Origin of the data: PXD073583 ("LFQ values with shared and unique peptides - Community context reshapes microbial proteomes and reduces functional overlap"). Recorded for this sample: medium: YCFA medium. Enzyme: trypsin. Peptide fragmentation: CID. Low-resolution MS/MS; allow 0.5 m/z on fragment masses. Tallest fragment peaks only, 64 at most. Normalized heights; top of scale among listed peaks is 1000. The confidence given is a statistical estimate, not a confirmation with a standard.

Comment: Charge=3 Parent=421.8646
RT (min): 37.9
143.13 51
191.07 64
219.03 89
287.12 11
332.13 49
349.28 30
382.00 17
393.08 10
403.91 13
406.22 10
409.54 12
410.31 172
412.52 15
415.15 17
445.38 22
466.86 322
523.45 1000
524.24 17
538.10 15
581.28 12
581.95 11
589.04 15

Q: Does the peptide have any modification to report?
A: No modification to report.

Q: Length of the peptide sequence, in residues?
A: The peptide is 11 residues long.

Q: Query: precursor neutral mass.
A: Applying (m/z − 1.00728) × 3 yields 1262.572 Da.

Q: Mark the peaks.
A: [(410.31, "y7^2"), (466.86, "y8^2 +L"), (523.45, "y9^2 +I"), (349.28, "y9^3"), (219.03, "b2 +SM"), (332.13, "b3 +I"), (445.38, "b4 +L"), (191.07, "a2")]

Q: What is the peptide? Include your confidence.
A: SMILGYGHDDR (very strong)

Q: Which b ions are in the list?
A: b2, b3 and b4.

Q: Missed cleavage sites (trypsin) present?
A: Count: 0.

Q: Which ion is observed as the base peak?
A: For m/z 523.45, the assignment is y9^2: the last 9 residues (ILGYGHDDR), charge 2+.

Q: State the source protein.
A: M18 family aminopeptidase (SAMN02745229_02352, A0A1M5ZKM1, Butyrivibrio fibrisolvens), residues 283 to 293.